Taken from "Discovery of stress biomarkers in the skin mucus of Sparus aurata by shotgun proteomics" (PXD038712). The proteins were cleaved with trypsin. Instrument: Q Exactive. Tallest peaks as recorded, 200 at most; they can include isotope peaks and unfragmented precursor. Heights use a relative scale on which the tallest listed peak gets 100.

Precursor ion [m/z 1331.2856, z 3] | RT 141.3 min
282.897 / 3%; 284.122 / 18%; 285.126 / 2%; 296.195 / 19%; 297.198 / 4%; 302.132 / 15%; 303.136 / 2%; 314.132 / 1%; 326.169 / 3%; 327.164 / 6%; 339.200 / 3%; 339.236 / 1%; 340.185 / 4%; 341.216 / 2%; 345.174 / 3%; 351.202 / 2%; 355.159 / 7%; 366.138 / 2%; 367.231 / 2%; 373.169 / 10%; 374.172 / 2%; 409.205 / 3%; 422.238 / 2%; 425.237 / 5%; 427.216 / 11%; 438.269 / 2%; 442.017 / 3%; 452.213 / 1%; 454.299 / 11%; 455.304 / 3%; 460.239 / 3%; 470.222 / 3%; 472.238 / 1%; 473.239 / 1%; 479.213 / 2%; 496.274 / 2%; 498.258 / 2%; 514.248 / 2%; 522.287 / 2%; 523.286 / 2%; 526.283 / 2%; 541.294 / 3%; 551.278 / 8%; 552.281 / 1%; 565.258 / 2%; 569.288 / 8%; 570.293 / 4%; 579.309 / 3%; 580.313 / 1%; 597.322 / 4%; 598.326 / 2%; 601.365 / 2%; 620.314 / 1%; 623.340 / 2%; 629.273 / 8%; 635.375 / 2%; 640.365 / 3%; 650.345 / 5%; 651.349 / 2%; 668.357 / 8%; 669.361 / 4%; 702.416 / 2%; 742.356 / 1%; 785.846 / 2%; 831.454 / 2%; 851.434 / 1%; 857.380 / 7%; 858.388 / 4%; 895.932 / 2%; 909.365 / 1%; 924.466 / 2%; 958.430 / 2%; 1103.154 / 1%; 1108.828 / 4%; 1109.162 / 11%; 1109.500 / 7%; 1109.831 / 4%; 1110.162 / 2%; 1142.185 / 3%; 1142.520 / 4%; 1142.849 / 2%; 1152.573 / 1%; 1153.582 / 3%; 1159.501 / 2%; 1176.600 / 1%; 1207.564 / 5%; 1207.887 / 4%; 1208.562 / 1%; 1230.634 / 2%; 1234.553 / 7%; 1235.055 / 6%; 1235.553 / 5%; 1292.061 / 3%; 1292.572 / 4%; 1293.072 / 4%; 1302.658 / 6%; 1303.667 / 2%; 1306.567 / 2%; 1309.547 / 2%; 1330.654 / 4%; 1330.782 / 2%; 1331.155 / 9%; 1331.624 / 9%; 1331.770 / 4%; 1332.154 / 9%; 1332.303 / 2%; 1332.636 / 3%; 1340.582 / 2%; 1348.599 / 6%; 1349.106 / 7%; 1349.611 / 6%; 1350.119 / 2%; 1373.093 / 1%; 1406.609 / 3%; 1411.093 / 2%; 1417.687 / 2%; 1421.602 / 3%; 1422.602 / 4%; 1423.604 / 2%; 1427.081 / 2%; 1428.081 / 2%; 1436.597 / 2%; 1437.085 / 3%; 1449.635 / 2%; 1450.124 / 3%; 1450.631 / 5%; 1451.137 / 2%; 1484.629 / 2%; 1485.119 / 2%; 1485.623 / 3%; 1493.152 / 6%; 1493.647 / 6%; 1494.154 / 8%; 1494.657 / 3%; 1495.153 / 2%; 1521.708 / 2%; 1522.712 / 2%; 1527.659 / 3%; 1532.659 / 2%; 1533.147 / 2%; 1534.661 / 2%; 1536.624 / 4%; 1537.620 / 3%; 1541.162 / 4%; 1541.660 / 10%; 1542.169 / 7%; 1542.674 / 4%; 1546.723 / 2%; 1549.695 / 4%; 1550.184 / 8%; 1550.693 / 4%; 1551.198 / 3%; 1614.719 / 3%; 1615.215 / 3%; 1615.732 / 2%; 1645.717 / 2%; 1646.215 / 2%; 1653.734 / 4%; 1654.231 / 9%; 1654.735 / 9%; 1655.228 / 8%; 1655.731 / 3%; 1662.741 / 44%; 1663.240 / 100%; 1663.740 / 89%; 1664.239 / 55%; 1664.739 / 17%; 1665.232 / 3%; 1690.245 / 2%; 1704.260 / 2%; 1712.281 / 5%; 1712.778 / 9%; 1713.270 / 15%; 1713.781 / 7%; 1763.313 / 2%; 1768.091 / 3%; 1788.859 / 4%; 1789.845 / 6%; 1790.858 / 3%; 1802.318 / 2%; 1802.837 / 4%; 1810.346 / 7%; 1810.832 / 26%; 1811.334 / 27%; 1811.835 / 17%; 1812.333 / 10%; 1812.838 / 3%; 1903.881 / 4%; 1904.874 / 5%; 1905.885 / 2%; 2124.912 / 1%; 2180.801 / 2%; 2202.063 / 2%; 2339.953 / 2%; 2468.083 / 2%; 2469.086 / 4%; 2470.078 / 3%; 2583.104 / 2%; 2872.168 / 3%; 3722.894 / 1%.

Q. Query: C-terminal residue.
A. Lysine, symbol K.

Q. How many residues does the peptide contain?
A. It contains 36 residues.

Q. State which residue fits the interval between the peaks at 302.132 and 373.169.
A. The interval measures 71.037 and matches alanine (A), residue mass 71.037.

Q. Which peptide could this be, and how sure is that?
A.
1) ETAAPVVPELSSDIDTSNFDDIEEDRGEEETFPIPK | very strong

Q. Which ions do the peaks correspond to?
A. 454.299 -> y4; 601.365 -> y5; 702.416 -> y6; 831.454 -> y7; 1302.658 -> y11; 1417.687 -> y12; 1546.723 -> y13; 1788.859 -> y15; 1903.881 -> y16; 2468.083 -> y21; 1234.553 -> y21++; 2583.104 -> y22; 1292.061 -> y22++; 1348.599 -> y23++; 1449.635 -> y25++; 1493.152 -> y26++; 1549.695 -> y27++; 1662.741 -> y29++; 1712.281 -> y30++; 1810.346 -> y32++; 302.132 -> b3; 373.169 -> b4; 470.222 -> b5; 569.288 -> b6; 668.357 -> b7; 1645.717 -> b30++; 339.236 -> y3-H2O; 472.238 -> y8-NH3++; 1484.629 -> y26-NH3++; 1541.162 -> y27-NH3++; 1653.734 -> y29-H2O++; 284.122 -> b3-H2O; 355.159 -> b4-H2O; 452.213 -> b5-H2O; 551.278 -> b6-H2O; 650.345 -> b7-H2O; 345.174 -> a4; 541.294 -> a6; 640.365 -> a7; 296.195 -> internal PVV; 326.169 -> internal VPE; 339.200 -> internal AAPV; 340.185 -> internal PEL; 367.231 -> internal APVV; 425.237 -> internal VVPE; 427.216 -> internal PELS; 514.248 -> internal PELSS; 522.287 -> internal PVVPE; 629.273 -> internal PELSSD; 635.375 -> internal PVVPEL; 285.126 -> b3-H2O 13C; 297.198 -> internal PVV 13C; 303.136 -> b3 13C; 374.172 -> b4 13C; 455.304 -> y4 13C; 552.281 -> b6-H2O 13C; 570.293 -> b6 13C; 651.349 -> b7-H2O 13C; 669.361 -> b7 13C; 1235.055 -> y21++ 13C; 1235.553 -> y21++ 13C2; 1292.572 -> y22++ 13C; 1293.072 -> y22++ 13C2; 1303.667 -> y11 13C; 1349.106 -> y23++ 13C; 1349.611 -> y23++ 13C2; 1350.119 -> y23++ 13C3; 1485.119 -> y26-NH3++ 13C; 1485.623 -> y26-NH3++ 13C2; 1493.647 -> y26++ 13C; 1494.154 -> y26++ 13C2; 1494.657 -> y26++ 13C3; 1541.660 -> y27-NH3++ 13C; 1542.169 -> y27-NH3++ 13C2; 1542.674 -> y27-NH3++ 13C3; 1550.184 -> y27++ 13C; 1550.693 -> y27++ 13C2; 1551.198 -> y27++ 13C3; 1646.215 -> b30++ 13C; 1654.231 -> y29-H2O++ 13C; 1654.735 -> y29-H2O++ 13C2; 1655.228 -> y29-H2O++ 13C3; 1663.240 -> y29++ 13C; 1663.740 -> y29++ 13C2; 1664.239 -> y29++ 13C3; 1712.778 -> y30++ 13C; 1713.270 -> y30++ 13C2; 1713.781 -> y30++ 13C3; 1810.832 -> y32++ 13C; 1811.334 -> y32++ 13C2; 1811.835 -> y32++ 13C3; 1904.874 -> y16 13C; 1905.885 -> y16 13C2; 2469.086 -> y21 13C; 2470.078 -> y21 13C2

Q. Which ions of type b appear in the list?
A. b3, b4, b5, b6, b7 and b30.